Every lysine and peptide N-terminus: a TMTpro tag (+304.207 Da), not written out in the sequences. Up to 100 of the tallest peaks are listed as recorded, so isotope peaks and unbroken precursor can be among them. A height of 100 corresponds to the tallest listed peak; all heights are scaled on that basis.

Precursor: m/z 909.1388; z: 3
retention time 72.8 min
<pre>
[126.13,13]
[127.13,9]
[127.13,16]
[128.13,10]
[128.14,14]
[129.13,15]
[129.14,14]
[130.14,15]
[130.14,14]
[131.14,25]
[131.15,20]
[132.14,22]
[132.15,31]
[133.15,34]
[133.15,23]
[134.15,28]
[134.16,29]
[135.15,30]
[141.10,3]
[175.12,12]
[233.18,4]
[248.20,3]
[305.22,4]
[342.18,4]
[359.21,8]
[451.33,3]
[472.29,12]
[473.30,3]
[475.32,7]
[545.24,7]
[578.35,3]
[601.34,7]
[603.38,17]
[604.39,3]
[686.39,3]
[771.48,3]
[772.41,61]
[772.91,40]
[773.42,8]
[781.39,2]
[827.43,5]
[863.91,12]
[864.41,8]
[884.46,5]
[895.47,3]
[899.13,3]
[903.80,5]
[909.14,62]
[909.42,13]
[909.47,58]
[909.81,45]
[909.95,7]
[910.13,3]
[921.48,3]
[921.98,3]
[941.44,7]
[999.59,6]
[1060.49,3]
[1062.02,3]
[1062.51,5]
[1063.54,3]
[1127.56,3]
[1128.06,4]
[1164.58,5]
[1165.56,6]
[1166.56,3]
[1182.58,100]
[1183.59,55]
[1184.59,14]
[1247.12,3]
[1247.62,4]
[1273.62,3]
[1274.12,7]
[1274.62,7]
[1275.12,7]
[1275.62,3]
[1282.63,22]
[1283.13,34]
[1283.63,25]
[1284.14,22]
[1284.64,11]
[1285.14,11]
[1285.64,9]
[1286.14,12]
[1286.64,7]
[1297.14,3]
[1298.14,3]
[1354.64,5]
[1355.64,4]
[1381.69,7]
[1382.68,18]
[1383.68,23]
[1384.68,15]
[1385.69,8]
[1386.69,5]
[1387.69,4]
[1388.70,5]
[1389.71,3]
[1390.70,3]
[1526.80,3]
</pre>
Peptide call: GLQPALDRSEGDPSNGPEELPSR (very high, 99%)
Modified residues: only the fixed ones; Monoisotopic mass: 2724.3639 Da; Error: +11.2 ppm; Matched intensity: 74%; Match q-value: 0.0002; Order taken from the database: G1-L2, P4-A5, L6-D7, S9-E10, G11-D12, P13-N15, P17-E18, P21-S22
Explained peaks:
mz,ion
175.12,y1+ +R
359.21,y3+ +PS
472.29,y4+ +L
601.34,y5+ +E
827.43,y7+ +PE
884.46,y8+ +G
1182.58,y11+ +PSN
1354.64,y13+ +GD
863.91,y16++ +RSE
1062.02,y20++
475.32,b2+ +GL
603.38,b3+ +Q
771.48,b5+ +PA
999.59,b7+ +LD
578.35,b8++ +R
686.39,b10++ +SE
772.41,b12++ +GD
921.48,b15++ +PSN
1127.56,b19++
342.18,y3-NH3+
1164.58,y11-H2O+
1165.56,y11-NH3+
1526.80,b12-NH3+
909.14,p+++
305.22,intact tag
126.13,tag reporter
127.13,tag reporter
127.13,tag reporter
128.13,tag reporter
128.14,tag reporter
129.13,tag reporter
129.14,tag reporter
130.14,tag reporter
130.14,tag reporter
131.14,tag reporter
131.15,tag reporter
132.14,tag reporter
132.15,tag reporter
133.15,tag reporter
133.15,tag reporter
134.15,tag reporter
134.16,tag reporter
135.15,tag reporter
473.30,y4+ M+1
604.39,b3+ M+1
772.91,b12++ M+1
773.42,b12++ M+2
864.41,y16++ M+1
909.47,p+++ M+1
909.81,p+++ M+2
910.13,p+++ M+3
921.98,b15++ M+1
1062.51,y20++ M+1
1128.06,b19++ M+1
1166.56,y11-NH3+ M+1
1183.59,y11+ M+1
1184.59,y11+ M+2
1355.64,y13+ M+1

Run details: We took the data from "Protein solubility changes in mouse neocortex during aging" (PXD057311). Sample species: Mus musculus. The study examines how protein solubility changes in mouse neocortex during aging, profiling the insoluble proteome (insolubilome) as a readout of proteostasis. Neocortex tissue fractions from mice of different ages were labelled with 18-plex TMT, pooled and fractionated, so every run contains all conditions. Sample conditions: run type: fraction series; material: neocortex; fraction: basic pH fraction 42. Cleavage enzyme: trypsin. The peptide ions were fragmented by HCD; the mass spectrometer was Orbitrap Exploris 480.